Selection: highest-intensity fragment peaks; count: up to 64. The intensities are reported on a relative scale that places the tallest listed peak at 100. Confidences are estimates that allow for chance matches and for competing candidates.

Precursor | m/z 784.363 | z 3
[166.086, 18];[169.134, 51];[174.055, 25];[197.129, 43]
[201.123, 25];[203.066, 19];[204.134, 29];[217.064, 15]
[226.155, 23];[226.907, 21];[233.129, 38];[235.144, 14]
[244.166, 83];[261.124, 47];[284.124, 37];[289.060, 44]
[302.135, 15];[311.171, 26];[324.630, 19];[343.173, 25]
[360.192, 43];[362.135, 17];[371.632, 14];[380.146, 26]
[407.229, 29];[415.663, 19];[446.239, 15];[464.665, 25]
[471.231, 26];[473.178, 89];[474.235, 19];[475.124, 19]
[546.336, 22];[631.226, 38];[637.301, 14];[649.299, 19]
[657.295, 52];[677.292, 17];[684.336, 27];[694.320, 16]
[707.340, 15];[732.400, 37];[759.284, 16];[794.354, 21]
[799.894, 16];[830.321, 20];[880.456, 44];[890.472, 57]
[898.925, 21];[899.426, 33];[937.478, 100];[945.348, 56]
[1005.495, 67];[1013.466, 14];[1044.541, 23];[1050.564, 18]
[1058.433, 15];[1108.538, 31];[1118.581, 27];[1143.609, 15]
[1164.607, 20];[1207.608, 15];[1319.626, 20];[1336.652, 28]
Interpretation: C(+47.98)HGERQADIENLGPVNYYPK
Probability correct: 85%
Molecular formula: C100H151N29O35S
Backbone bonds with an ion: 14 of 19
From protein: Na+/K+ ATPase beta subunit (A4LAB0)
Neutral mass: 2350.067 Da
Explained peaks:
[166.086, 18] "unassigned";[169.134, 51] "unassigned";[174.055, 25] "unassigned";[197.129, 43] "unassigned"
[201.123, 25] "unassigned";[203.066, 19] "unassigned";[204.134, 29] "unassigned";[217.064, 15] "unassigned"
[226.155, 23] "y2-H2O";[226.907, 21] "unassigned";[233.129, 38] "unassigned";[235.144, 14] "unassigned"
[244.166, 83] "y2";[261.124, 47] "unassigned";[284.124, 37] "unassigned";[289.060, 44] "b2"
[302.135, 15] "unassigned";[311.171, 26] "internal PVN";[324.630, 19] "unassigned";[343.173, 25] "internal GER"
[360.192, 43] "unassigned";[362.135, 17] "unassigned";[371.632, 14] "b6-NH3 2+";[380.146, 26] "b6 2+"
[407.229, 29] "y3";[415.663, 19] "b7 2+";[446.239, 15] "unassigned";[464.665, 25] "b8-NH3 2+"
[471.231, 26] "internal GERQ";[473.178, 89] "b8 2+";[474.235, 19] "internal PVNY";[475.124, 19] "b4"
[546.336, 22] "unassigned";[631.226, 38] "b5";[637.301, 14] "internal PVNYY";[649.299, 19] "unassigned"
[657.295, 52] "unassigned";[677.292, 17] "unassigned";[684.336, 27] "y5";[694.320, 16] "unassigned"
[707.340, 15] "unassigned";[732.400, 37] "unassigned";[759.284, 16] "b6";[794.354, 21] "unassigned"
[799.894, 16] "unassigned";[830.321, 20] "b7";[880.456, 44] "y7";[890.472, 57] "unassigned"
[898.925, 21] "unassigned";[899.426, 33] "unassigned";[937.478, 100] "y8";[945.348, 56] "b8"
[1005.495, 67] "unassigned";[1013.466, 14] "unassigned";[1044.541, 23] "unassigned";[1050.564, 18] "y9"
[1058.433, 15] "b9";[1108.538, 31] "unassigned";[1118.581, 27] "unassigned";[1143.609, 15] "unassigned"
[1164.607, 20] "y10";[1207.608, 15] "unassigned";[1319.626, 20] "unassigned";[1336.652, 28] "unassigned"

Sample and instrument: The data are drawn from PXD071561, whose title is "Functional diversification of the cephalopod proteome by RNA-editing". Sample species: Doryteuthis pealeii. The sample was digested using trypsin. The mass spectrometer used was Orbitrap Exploris 480, with HCD as the fragmentation method.